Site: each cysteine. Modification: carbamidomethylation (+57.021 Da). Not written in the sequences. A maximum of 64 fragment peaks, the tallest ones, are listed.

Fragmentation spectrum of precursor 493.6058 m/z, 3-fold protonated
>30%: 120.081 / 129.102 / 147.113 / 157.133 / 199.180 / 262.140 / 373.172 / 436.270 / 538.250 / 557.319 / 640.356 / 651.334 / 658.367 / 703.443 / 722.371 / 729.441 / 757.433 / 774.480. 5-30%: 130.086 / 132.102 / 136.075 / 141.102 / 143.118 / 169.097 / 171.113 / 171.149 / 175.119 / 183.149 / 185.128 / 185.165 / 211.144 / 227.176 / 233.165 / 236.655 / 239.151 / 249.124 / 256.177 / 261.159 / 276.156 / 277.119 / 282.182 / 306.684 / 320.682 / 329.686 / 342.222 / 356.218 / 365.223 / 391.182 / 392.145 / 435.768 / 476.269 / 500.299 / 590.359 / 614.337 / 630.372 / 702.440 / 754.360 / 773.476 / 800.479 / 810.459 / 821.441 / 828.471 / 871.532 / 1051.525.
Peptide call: VRPFGTVAIFEDK
Certainty: secure
Formula: C69H107N17O19
Calculated mass: 1477.7929 Da
Mass error: +1.8 ppm
Matched intensity: 64%
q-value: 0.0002
Observed mass: 1477.796 Da
Annotated peaks:
147.113	y1 +K
262.140	y2 +D
391.182	y3 +E
538.250	y4 +F
651.334	y5 +I
722.371	y6 +A
821.441	y7 +V
256.177	b2 +VR
500.299	b4 +PF
557.319	b5 +G
658.367	b6 +T
329.686	b6^2
757.433	b7 +V
828.471	b8 +A
129.102	y1-H2O
130.086	y1-NH3
373.172	y3-H2O
239.151	b2-NH3
120.081	b2-NH3^2
640.356	b6-H2O
320.682	b6-H2O^2
810.459	b8-H2O
630.372	a6
729.441	a7
800.479	a8
143.118	int. VA-CO
157.133	int. AI-CO
171.113	int. VA
185.128	int. AI
233.165	int. IF-CO
249.124	int. FE-CO
261.159	int. IF
277.119	int. FE
392.145	int. FED
Apparently also in the isolation window: LPALLTVEK (2+, m/z 492.31): b2 211.144, y2 276.156, b3 282.182, y4 476.269, y6 702.440, y7 773.476

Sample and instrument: The digest was prepared with trypsin. MS/MS on Orbitrap Exploris 480, fragmentation by HCD.